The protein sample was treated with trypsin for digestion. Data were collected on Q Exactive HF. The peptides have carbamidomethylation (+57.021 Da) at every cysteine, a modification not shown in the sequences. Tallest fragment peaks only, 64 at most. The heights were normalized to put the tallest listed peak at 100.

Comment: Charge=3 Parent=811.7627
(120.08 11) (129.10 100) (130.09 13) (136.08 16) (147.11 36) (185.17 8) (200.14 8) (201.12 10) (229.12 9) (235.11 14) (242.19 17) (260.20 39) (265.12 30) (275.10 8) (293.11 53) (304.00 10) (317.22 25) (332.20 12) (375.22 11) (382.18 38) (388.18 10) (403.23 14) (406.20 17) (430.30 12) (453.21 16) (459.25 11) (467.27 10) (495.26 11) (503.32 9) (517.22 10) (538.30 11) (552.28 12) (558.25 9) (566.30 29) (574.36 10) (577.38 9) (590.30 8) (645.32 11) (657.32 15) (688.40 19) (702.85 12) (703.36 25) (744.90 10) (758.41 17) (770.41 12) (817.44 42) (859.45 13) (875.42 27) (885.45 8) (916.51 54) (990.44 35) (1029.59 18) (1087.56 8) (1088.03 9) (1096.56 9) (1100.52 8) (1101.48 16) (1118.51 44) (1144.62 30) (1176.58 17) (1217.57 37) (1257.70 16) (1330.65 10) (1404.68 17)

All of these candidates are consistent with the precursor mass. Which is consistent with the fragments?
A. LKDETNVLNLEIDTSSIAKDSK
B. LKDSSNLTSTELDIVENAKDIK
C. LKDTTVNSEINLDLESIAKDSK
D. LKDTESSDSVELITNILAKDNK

Choose B, LKDSSNLTSTELDIVENAKDIK. How many b and y ions match? 4 for A, 20 for B, 4 for C and 4 for D.

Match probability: 0.99
Marked peaks:
y1-H2O: 129.10
y1-NH3: 130.09
y1: 147.11
b2: 242.19
y2: 260.20
y3: 375.22
y4: 503.32
y5: 574.36
b6: 645.32
y6: 688.40
b13²⁺: 702.85
b7: 758.41
y7: 817.44
b8: 859.45
y8: 916.51
y9: 1029.59
b20²⁺: 1087.56
y20-NH3²⁺: 1088.03
y20²⁺: 1096.56
y10: 1144.62
b11: 1176.58
y11: 1257.70
b13: 1404.68